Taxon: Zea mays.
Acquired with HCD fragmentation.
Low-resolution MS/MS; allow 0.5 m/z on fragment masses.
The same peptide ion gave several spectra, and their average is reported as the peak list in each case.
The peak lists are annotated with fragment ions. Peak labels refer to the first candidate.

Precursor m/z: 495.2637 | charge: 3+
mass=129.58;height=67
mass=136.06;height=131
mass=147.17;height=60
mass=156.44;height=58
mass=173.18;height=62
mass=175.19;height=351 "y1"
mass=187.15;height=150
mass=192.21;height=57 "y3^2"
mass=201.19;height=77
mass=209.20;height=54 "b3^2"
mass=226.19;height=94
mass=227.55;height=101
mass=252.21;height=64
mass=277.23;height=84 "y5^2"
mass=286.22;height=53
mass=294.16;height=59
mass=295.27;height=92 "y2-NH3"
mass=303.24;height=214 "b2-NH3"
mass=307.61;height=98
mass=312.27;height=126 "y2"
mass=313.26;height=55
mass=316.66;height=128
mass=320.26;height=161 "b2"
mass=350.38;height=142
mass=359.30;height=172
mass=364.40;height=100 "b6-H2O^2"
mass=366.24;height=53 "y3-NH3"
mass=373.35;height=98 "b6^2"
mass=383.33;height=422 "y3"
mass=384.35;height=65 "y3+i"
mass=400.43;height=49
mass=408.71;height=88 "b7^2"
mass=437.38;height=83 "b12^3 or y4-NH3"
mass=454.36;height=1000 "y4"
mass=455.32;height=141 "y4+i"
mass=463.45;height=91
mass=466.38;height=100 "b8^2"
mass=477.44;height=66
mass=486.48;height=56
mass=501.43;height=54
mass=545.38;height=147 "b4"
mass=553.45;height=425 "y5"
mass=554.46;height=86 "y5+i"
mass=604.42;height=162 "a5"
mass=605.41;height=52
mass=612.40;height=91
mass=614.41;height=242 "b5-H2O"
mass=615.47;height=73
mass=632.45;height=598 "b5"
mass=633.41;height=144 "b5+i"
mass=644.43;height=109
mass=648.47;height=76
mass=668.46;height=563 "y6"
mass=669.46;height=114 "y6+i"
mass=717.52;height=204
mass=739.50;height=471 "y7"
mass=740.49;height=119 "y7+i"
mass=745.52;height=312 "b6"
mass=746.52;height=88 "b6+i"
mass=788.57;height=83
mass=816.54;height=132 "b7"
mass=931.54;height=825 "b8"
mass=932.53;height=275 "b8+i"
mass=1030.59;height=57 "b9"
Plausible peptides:
1. YRPQSLADVAAHR: very high, 99%
Monoisotopic mass: 1482.7692 Da; Bonds covered: 11 of 12; Stretches of unproven order: Y1-R2